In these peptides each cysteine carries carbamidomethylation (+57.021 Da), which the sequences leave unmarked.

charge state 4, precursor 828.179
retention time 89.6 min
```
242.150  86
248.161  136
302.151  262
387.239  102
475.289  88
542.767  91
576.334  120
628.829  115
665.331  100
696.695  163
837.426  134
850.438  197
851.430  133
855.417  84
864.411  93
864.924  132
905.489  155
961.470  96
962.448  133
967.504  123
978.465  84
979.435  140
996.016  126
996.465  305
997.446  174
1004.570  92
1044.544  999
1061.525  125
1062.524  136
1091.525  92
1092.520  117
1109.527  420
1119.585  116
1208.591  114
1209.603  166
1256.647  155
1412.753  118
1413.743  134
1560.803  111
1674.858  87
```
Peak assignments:
248.161: y2+ +TK
475.289: y4+ +NI
576.334: y5+ +T
905.489: y8+ +SLE
1004.570: y9+ +V
1119.585: y10+ +D
1256.647: y11+ +H
628.829: y11++
1412.753: y13+ +GV
837.426: y15++ +NF
967.504: y17++ +FI
996.016: y18++ +G
1044.544: y19++ +P
696.695: y19+++
242.150: b3+ +AGL
1109.527: b10+
1091.525: b10-H2O+
302.151: internal PGF
1092.520: b10-H2O+ isotope
Proposed sequence: AGLTYNDFNILPGFINFGVHDVSLETNITK, high, 90%
Modified residues: none
Backbone bonds with an ion: 14 of 29
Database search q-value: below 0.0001

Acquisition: Proteolytic enzyme: trypsin. The peptide ions were fragmented by HCD.